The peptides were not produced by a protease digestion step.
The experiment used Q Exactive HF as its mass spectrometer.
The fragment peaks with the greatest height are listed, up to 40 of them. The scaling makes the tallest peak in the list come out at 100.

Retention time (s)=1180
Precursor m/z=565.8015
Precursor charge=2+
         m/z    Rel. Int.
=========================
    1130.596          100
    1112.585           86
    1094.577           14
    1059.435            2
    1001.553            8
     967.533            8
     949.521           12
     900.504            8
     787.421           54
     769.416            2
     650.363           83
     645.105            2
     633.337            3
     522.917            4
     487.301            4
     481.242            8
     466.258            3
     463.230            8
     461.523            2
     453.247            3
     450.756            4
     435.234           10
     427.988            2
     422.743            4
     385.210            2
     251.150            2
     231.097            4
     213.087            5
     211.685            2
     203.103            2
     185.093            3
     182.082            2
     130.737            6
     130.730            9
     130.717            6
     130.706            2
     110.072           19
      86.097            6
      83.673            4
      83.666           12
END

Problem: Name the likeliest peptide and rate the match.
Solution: ETIHPRKSY (confidence 99%)

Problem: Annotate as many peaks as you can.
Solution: 182.082 -> y1; 650.363 -> y5; 787.421 -> y6; 900.504 -> y7; 450.756 -> y7^2+; 1001.553 -> y8; 231.097 -> b2; 481.242 -> b4; 949.521 -> b8; 633.337 -> y5-NH3; 769.416 -> y6-H2O; 385.210 -> y6-H2O^2+; 213.087 -> b2-H2O; 463.230 -> b4-H2O; 422.743 -> b7-H2O^2+; 466.258 -> b8-H2O^2+; 203.103 -> a2; 453.247 -> a4; 1130.596 -> prec; 251.150 -> int(IH); 86.097 -> Imm-L/I; 110.072 -> Imm-H

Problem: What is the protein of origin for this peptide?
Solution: Pre-mRNA-processing-splicing factor 8 (PRPF8, Q6P2Q9), residues 1612 to 1620.